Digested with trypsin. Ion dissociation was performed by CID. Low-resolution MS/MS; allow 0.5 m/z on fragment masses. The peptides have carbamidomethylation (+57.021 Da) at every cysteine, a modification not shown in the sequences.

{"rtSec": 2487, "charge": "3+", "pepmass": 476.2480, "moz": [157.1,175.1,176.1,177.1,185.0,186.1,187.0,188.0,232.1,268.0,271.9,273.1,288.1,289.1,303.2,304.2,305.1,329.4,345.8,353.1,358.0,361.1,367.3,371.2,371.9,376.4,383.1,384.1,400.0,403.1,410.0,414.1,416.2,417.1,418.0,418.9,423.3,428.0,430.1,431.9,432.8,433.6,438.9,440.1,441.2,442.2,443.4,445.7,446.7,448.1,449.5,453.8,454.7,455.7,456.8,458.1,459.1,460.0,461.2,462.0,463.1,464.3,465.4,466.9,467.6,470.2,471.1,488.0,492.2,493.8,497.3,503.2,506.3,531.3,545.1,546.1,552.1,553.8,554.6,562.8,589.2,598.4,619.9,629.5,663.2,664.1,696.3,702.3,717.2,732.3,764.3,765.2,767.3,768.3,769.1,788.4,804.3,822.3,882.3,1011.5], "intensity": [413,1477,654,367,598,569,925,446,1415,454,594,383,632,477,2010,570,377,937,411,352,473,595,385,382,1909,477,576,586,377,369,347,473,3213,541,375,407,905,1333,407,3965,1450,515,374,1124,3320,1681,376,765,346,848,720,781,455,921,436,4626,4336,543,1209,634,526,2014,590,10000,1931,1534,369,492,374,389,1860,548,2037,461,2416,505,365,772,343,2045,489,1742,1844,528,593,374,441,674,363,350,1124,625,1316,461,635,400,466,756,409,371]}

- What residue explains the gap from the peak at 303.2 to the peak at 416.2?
  Subtraction gives 113.0, which matches the residue mass of leucine or isoleucine (L/I) (113.1).

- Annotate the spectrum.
  416.2: y4
545.1: y5
562.8: b11^2
506.3: b10^2
303.2: y3
497.3: b10-18^2
619.9: y12^2
598.4: b12^2
175.1: y1
232.1: y2
288.1: b3
417.1: y4 iso1
546.1: y5 iso1
157.1: y1-18
882.3: b9
1011.5: b10
403.1: b4

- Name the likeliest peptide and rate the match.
  1. TSVDHGTALELAGR	secure

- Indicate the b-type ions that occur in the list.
  b3, b4, b9, b10, b11 and b12.

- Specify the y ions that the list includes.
  y1, y2, y3, y4, y5 and y12.

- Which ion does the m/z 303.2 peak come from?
  m/z 303.2 is assigned as y3, that is, the last 3 residues (AGR), charge 1+.